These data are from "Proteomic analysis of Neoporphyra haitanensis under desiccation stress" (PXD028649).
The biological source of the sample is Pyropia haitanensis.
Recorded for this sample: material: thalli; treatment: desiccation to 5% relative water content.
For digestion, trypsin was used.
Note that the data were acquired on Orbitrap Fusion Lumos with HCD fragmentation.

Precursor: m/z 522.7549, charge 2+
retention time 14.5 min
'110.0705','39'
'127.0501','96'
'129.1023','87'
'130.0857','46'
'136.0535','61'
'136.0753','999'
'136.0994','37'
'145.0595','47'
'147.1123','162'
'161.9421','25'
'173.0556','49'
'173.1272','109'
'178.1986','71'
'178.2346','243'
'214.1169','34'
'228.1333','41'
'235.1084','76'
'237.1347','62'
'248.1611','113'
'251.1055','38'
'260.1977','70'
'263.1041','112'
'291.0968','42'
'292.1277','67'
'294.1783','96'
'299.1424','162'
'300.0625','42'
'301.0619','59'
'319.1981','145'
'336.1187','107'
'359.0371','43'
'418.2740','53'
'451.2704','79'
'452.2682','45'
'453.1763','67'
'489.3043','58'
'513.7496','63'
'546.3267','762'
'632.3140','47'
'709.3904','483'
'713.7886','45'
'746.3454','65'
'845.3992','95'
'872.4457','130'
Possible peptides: {"GDYYGAVATK": "99%"}
Formula: C47H69N11O16; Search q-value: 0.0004; Precursor neutral mass: 1043.495 Da; Order taken from the database: G1-D2, A6-V7
Annotated peaks:
129.1023,y1-H2O+
130.0857,y1-NH3+
136.0753,imm Y
145.0595,a2+
147.1123,y1+
173.0556,b2+
228.1333,internal-GAV
248.1611,y2+
292.1277,internal-YGA
319.1981,y3+
336.1187,b3+
489.3043,y5+
513.7496,p-H2O++
546.3267,y6+
709.3904,y7+
872.4457,y8+